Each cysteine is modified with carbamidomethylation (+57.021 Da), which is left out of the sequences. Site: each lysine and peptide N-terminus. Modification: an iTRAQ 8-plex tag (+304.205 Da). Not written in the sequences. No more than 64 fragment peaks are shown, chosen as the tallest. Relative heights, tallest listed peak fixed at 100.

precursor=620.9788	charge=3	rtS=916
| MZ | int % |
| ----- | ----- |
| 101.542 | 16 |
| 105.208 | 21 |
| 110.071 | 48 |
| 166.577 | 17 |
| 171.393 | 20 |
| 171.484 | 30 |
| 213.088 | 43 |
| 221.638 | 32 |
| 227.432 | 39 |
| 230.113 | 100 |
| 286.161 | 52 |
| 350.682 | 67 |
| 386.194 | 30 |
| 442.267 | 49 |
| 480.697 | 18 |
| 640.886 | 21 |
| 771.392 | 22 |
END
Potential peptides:
  HEEAPGHRPTTNPN (prob. 75%)
Observed mass: 1859.915 Da
Marked peaks:
* 230.113 = y2
* 442.267 = b1
* 221.638 = b1²⁺
* 286.161 = b2²⁺
* 350.682 = b3²⁺
* 771.392 = b4
* 386.194 = b4²⁺
* 213.088 = y2-NH3
* 110.071 = imm. H

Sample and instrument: Taxon: Capra hircus. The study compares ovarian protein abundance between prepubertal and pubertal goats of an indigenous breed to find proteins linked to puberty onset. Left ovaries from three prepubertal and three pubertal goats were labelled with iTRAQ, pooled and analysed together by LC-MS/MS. Recorded for this sample: strain: Anhui white goat; material: ovary; itraq mix: prepubertal and pubertal ovaries. Protease used: trypsin. Mass spectrometer used: Q Exactive HF.